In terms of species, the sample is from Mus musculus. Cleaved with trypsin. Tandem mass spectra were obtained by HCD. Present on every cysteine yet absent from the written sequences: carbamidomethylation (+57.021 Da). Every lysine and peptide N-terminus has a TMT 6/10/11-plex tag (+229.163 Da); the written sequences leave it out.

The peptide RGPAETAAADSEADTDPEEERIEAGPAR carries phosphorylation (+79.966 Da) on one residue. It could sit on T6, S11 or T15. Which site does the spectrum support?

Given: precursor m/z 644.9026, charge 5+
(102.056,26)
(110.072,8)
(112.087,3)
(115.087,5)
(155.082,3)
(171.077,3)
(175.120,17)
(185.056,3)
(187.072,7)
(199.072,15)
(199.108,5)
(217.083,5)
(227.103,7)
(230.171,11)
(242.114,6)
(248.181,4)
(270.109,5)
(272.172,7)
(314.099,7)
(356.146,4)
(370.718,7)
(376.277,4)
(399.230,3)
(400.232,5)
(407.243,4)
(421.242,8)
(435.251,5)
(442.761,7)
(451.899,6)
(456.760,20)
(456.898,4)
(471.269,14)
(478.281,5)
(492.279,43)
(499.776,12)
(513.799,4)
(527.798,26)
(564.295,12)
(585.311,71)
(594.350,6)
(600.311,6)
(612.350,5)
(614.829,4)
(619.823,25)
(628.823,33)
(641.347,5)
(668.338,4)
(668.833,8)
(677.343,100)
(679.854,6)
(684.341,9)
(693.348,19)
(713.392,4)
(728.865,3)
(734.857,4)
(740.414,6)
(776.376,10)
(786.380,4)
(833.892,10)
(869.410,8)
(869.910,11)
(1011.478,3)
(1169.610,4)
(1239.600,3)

For b12²⁺ at 693.348, b13²⁺ at 728.865 and b14²⁺ at 786.380, T15 gives a match and placement on S11 gives none. On the basis of b8²⁺ at 492.279, b9²⁺ at 527.798 and b10²⁺ at 585.311, the site that fits is T15, not T6. It is on T15, making the peptide RGPAETAAADSEADT(ph)DPEEERIEAGPAR.

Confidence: almost certain
Ion assignments:
175.120	y1
400.232	y4
471.269	y5
600.311	y6
713.392	y7
435.251	y8²⁺
499.776	y9²⁺
564.295	y10²⁺
677.343	y12²⁺
451.899	y12³⁺
734.857	y13²⁺
370.718	b5²⁺
421.242	b6²⁺
456.760	b7²⁺
492.279	b8²⁺
527.798	b9²⁺
1169.610	b10
585.311	b10²⁺
628.823	b11²⁺
693.348	b12²⁺
728.865	b13²⁺
786.380	b14²⁺
668.338	y12-H2O²⁺
668.833	y12-NH3²⁺
776.376	y14-H3PO4²⁺
833.892	y15-H3PO4²⁺
869.410	y16-H3PO4²⁺
619.823	b11-H2O²⁺
684.341	b12-H2O²⁺
155.082	internal-GP
187.072	internal-AD
199.072	internal-SE-H2O
199.108	internal-PE-CO
217.083	internal-SE
227.103	internal-PE
356.146	internal-PEE
102.056	immonium E
112.087	immonium R-NH3
230.171	intact tag
869.910	y16-H3PO4²⁺ M+1